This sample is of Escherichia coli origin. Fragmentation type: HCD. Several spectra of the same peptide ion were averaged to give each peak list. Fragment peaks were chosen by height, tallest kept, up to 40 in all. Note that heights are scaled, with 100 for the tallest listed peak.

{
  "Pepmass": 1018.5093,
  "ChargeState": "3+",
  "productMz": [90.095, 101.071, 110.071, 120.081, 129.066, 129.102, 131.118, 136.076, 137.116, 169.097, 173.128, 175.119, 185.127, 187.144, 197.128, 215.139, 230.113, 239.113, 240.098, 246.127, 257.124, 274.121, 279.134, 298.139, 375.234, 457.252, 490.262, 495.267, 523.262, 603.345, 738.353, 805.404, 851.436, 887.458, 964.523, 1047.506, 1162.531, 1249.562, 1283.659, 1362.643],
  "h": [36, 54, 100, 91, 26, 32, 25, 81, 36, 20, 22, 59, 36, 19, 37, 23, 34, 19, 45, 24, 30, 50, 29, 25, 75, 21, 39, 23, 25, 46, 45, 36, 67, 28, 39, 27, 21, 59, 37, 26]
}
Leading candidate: ISNAHSQLLTQLQ(deam)QQLSDNQSDIDSLR
Match confidence: speculative
Not ruled out: ISNAHSQLLTQLQQ(deam)QLSDNQSDIDSLR [speculative]; ISNAHSQLLTQLQQQ(deam)LSDNQSDIDSLR [speculative]; ISNAHSQLLTQ(deam)LQQQLSDNQSDIDSLR [speculative]
The peaks do not settle the modification site.
Protein: Cell division coordinator CpoB (cpoB, P45955); Protein positions: 48-74; Taxon: Escherichia coli
Fragment assignments (first sequence): y1 at 175.119; y3 at 375.234; y4 at 490.262; y5 at 603.345; y7 at 805.404; y9 at 1047.506; y10 at 1162.531; y11 at 1249.562; y12 at 1362.643; b5 at 523.262; b7 at 738.353; b8 at 851.436; b9 at 964.523; b3-NH3 at 298.139; a2 at 173.128; a5 at 495.267; int LT-CO at 187.144; int LT-H2O at 197.128; int LT at 215.139; int TQ at 230.113; int QQ at 257.124; Imm-Q at 101.071; Imm-H at 110.071